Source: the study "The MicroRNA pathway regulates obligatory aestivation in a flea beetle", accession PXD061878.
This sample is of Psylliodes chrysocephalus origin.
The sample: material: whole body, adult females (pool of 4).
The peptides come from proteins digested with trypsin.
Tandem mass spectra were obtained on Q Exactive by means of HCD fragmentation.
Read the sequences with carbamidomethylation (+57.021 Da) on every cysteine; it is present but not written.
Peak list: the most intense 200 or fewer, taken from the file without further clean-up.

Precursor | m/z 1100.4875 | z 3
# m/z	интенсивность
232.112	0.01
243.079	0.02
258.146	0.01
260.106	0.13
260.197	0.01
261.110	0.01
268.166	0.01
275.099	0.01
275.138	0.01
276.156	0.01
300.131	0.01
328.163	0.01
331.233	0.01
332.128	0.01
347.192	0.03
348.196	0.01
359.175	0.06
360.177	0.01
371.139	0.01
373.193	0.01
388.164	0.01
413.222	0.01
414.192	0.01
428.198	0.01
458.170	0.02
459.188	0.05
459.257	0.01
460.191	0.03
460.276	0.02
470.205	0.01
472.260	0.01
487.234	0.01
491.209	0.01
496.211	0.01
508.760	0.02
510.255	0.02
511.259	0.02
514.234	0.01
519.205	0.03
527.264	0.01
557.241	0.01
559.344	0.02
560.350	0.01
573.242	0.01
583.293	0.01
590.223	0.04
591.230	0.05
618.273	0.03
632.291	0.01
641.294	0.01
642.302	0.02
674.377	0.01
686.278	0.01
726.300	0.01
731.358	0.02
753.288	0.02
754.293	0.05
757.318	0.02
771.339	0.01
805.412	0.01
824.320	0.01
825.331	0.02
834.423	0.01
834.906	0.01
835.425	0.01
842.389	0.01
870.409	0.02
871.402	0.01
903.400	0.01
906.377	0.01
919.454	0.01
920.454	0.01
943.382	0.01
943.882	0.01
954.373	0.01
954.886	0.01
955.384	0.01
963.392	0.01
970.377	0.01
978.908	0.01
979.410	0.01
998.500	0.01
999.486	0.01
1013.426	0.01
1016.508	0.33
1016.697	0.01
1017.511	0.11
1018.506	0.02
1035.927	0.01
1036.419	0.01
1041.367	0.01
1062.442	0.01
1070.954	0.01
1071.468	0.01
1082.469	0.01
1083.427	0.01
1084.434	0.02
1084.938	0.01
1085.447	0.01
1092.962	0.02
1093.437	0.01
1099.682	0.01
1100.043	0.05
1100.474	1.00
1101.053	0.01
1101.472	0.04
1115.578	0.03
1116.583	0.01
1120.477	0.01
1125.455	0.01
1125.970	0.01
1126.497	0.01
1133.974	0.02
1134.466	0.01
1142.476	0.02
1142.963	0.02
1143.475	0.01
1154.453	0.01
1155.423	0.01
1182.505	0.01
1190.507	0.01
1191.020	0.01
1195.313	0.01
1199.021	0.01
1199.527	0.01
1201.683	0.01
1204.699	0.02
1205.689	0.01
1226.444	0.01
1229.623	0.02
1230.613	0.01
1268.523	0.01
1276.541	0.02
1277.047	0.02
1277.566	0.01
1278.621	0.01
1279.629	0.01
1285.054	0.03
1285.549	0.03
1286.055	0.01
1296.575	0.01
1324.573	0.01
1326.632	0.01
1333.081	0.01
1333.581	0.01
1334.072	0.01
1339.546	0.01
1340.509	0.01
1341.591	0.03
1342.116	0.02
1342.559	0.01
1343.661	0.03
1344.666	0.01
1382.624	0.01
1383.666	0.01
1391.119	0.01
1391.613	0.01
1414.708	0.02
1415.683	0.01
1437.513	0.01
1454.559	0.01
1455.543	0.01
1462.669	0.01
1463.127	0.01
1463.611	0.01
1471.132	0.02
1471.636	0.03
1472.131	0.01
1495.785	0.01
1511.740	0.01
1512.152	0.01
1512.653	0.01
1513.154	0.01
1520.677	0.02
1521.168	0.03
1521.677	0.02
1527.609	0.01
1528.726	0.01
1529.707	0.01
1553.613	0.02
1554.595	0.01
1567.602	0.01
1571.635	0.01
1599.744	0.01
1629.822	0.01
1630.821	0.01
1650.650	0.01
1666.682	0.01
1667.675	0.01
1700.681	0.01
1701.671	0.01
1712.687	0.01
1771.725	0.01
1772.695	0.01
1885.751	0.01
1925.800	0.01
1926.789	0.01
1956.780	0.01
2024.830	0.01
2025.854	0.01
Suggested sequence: MQVCVLGDQQHCDEANANNVPNMDVEALK (prob. 0.99)
Modified residues: only the fixed ones
Chemical formula: C133H215N41O49S4
Error: -2.1 ppm
From protein: Large ribosomal subunit protein uL1 (PSYICH_LOCUS5206, A0A9P0GC22)
Taxon: Psylliodes chrysocephalus
Measured neutral mass: 3298.441 Da
Order not fixed by the main ion series: M1-Q2, G7-D8, C12-D13, L28-K29
Fragment annotation:
260.20  y2
331.23  y3
460.28  y4
559.34  y5
674.38  y6
805.41  y7
919.45  y8
1016.51  y9
508.76  y9++
1115.58  y10
1229.62  y11
1343.66  y12
1414.71  y13
1528.73  y14
1070.95  y19++
1199.02  y21++
1285.05  y23++
1341.59  y24++
1391.12  y25++
1471.13  y26++
1520.68  y27++
260.11  b2
359.18  b3
519.21  b4
618.27  b5
731.36  b6
903.40  b8
1296.58  b11
1571.64  b13
1700.68  b14
1771.73  b15
1885.75  b16
943.38  b16++
1956.78  b17
978.91  b17++
1035.93  b18++
1092.96  b19++
1142.48  b20++
998.50  y9-H2O
999.49  y9-NH3
1326.63  y12-NH3
1511.74  y14-NH3
1062.44  y19-NH3++
1126.50  y20-NH3++
1190.51  y21-NH3++
1276.54  y23-NH3++
1333.08  y24-NH3++
1382.62  y25-NH3++
1512.15  y27-NH3++
243.08  b2-NH3
771.34  b7-NH3
1553.61  b13-H2O
1554.60  b13-NH3
970.38  b17-NH3++
1084.43  b19-NH3++
1133.97  b20-NH3++
1182.51  b21-NH3++
232.11  a2
491.21  a4
300.13  internal-NAN
328.16  internal-NNV
373.19  internal-CVL
388.16  internal-QVC
458.17  internal-PNMD
472.26  internal-VCVL
487.23  internal-QVCV
557.24  internal-PNMDV
686.28  internal-PNMDVE
261.11  b2 iso1
360.18  b3 iso1
560.35  y5 iso1
920.45  y8 iso1
943.88  b16++ iso1
979.41  b17++ iso1
1017.51  y9 iso1
1018.51  y9 iso2
1084.94  b19-NH3++ iso1
1085.45  b19-NH3++ iso2
1116.58  y10 iso1
1134.47  b20-NH3++ iso1
1199.53  y21++ iso1
1277.05  y23-NH3++ iso1
1285.55  y23++ iso1
1286.06  y23++ iso2
1333.58  y24-NH3++ iso1
1334.07  y24-NH3++ iso2
1344.67  y12 iso1
1391.61  y25++ iso1
1471.64  y26++ iso1
1472.13  y26++ iso2
1512.65  y27-NH3++ iso1
1513.15  y27-NH3++ iso2
1521.17  y27++ iso1
1521.68  y27++ iso2
1701.67  b14 iso1